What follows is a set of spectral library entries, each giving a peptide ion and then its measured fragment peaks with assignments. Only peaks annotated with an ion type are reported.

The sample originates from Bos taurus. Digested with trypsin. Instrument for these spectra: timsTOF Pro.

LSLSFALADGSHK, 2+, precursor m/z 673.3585
```text
Mz 296.194 Int 6 "b3-18",
Mz 428.220 Int 17 "y4",
Mz 516.750 Int 12 "y10^2",
Mz 543.246 Int 12 "y5",
Mz 614.290 Int 41 "y6",
Mz 664.847 Int 7 "precursor-17^2",
Mz 710.358 Int 9 "y7-17",
Mz 727.370 Int 36 "y7",
Mz 798.405 Int 100 "y8",
Mz 945.468 Int 45 "y9",
Mz 1032.504 Int 32 "y10",
Mz 1232.624 Int 7 "y12"
```
Confidence in the match: 0.99

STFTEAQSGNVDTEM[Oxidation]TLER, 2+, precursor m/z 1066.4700
```text
Mz 518.291 Int 3 "y4",
Mz 566.247 Int 3 "b5",
Mz 619.269 Int 7 "b6-18",
Mz 637.283 Int 4 "b6",
Mz 748.314 Int 4 "b7-17",
Mz 765.348 Int 15 "b7",
Mz 776.358 Int 4 "y6-18",
Mz 852.369 Int 16 "b8",
Mz 895.414 Int 3 "y7",
Mz 909.397 Int 3 "b9",
Mz 972.439 Int 3 "y17^2",
Mz 972.943 Int 4 "y17^2 iso1",
Mz 1010.442 Int 8 "y8",
Mz 1057.957 Int 4 "precursor-17^2",
Mz 1109.511 Int 6 "y9",
Mz 1122.505 Int 5 "b11",
Mz 1123.502 Int 5 "b11 iso1",
Mz 1280.557 Int 4 "y11",
Mz 1367.612 Int 4 "y12",
Mz 2131.937 Int 100 "precursor"
```
Confidence in the match: 0.99

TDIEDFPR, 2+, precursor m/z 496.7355
```text
Mz 255.147 Int 13 "y2-17",
Mz 534.260 Int 80 "y4",
Mz 663.310 Int 100 "y5",
Mz 776.387 Int 83 "y6",
Mz 891.410 Int 67 "y7"
```
Confidence in the match: 0.99

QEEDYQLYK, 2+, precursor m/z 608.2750
```text
Mz 310.174 Int 33 "y2",
Mz 369.138 Int 20 "b3-18",
Mz 423.253 Int 12 "y3",
Mz 485.151 Int 65 "b4-17",
Mz 502.173 Int 10 "b4",
Mz 534.284 Int 33 "y4-17",
Mz 647.227 Int 38 "b5-18",
Mz 714.371 Int 55 "y5",
Mz 775.293 Int 17 "b6-18",
Mz 776.280 Int 27 "b6-17",
Mz 829.404 Int 97 "y6",
Mz 888.359 Int 50 "b7-18",
Mz 940.426 Int 76 "y7-18",
Mz 958.451 Int 100 "y7",
Mz 1051.437 Int 12 "b8-18"
```
Confidence in the match: 0.99